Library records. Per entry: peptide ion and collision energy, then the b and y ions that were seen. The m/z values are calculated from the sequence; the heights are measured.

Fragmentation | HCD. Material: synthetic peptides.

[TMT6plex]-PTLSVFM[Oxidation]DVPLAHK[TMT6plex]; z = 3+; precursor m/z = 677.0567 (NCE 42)
- 257.171 (430) y2(2+)
- 292.690 (290) y3(2+)
- 349.232 (110) y4(2+)
- 376.276 (999) y1
- 397.758 (290) y5(2+)
- 428.271 (180) b2
- 447.292 (30) y6(2+)
- 513.335 (799) y2
- 541.355 (300) b3
- 584.372 (609) y3
- 628.387 (789) b4
- 697.456 (180) y4
- 727.455 (859) b5
- 794.509 (619) y5
- 874.524 (320) b6
- 1136.586 (110) b8
- 1235.654 (10) b9

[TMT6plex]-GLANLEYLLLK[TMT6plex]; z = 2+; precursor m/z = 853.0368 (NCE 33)
- 287.192 (250) b1
- 376.276 (999) y1
- 400.276 (420) b2
- 471.313 (330) b3
- 489.360 (509) y2
- 585.356 (330) b4
- 602.444 (330) y3
- 698.440 (190) b5
- 715.528 (160) y4
- 827.482 (350) b6
- 878.591 (160) y5
- 990.546 (140) b7
- 1007.634 (90) y6
- 1103.630 (100) b8
- 1120.718 (20) y7
- 1216.714 (70) b9
- 1234.761 (30) y8
- 1305.798 (20) y9

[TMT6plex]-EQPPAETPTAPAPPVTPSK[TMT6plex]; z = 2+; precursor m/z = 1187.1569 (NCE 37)
- 359.213 (529) b1
- 376.276 (230) y1
- 463.308 (50) y2
- 487.271 (789) b2
- 560.361 (999) y3
- 584.324 (200) b3
- 661.408 (400) y4
- 681.377 (30) b4
- 752.414 (150) b5
- 760.477 (40) y5
- 857.529 (210) y6
- 881.457 (370) b6
- 944.025 (30) y17(2+)
- 954.582 (969) y7
- 982.504 (290) b7
- 1025.619 (50) y8
- 1122.672 (200) y9
- 1180.605 (110) b9
- 1193.709 (30) y10
- 1251.642 (130) b10
- 1348.695 (20) b11
- 1391.810 (90) y12
- 1419.732 (70) b12
- 1887.042 (20) y17

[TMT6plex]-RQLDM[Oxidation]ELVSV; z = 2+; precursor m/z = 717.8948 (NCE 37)
- 118.086 (74) y1
- 205.118 (404) y2
- 304.187 (21) y3
- 386.271 (53) b1
- 445.242 (85) b5(2+)
- 509.763 (999) b6(2+)
- 514.330 (21) b2
- 566.305 (680) b7(2+)
- 615.839 (255) b8(2+)
- 659.355 (64) b9(2+)
- 742.441 (234) b4
- 1018.519 (128) b6
- 1131.603 (74) b7
- 1230.671 (32) b8

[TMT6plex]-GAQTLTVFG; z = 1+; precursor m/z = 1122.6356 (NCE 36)
- 287.192 (350) b1
- 358.229 (599) b2
- 486.287 (999) b3
- 587.335 (909) b4
- 700.419 (579) b5
- 801.467 (490) b6

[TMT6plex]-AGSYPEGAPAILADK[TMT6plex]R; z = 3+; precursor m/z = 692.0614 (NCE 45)
- 175.119 (280) y1
- 266.692 (400) y2(2+)
- 301.207 (210) b1
- 324.206 (20) y3(2+)
- 358.229 (280) b2
- 416.266 (30) y5(2+)
- 445.261 (779) b3
- 472.808 (10) y6(2+)
- 532.377 (659) y2
- 556.853 (90) y8(2+)
- 592.372 (10) y9(2+)
- 608.324 (999) b4
- 620.882 (20) y10(2+)
- 647.404 (30) y3
- 685.404 (10) y11(2+)
- 705.377 (20) b5
- 718.441 (60) y4
- 733.930 (30) y12(2+)
- 831.525 (80) y5
- 834.419 (120) b6
- 891.441 (230) b7
- 962.478 (160) b8
- 1015.646 (50) y7
- 1112.699 (140) y8
- 1130.568 (20) b10
- 1183.736 (10) y9
- 1240.757 (40) y10
- 1369.800 (10) y11
- 1466.853 (40) y12

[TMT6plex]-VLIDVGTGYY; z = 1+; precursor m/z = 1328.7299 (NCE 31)
- 329.239 (240) b1
- 442.323 (380) b2
- 555.407 (250) b3
- 670.434 (999) b4
- 769.502 (280) b5
- 826.524 (180) b6
- 927.571 (120) b7
- 984.593 (130) b8
- 1147.656 (120) b9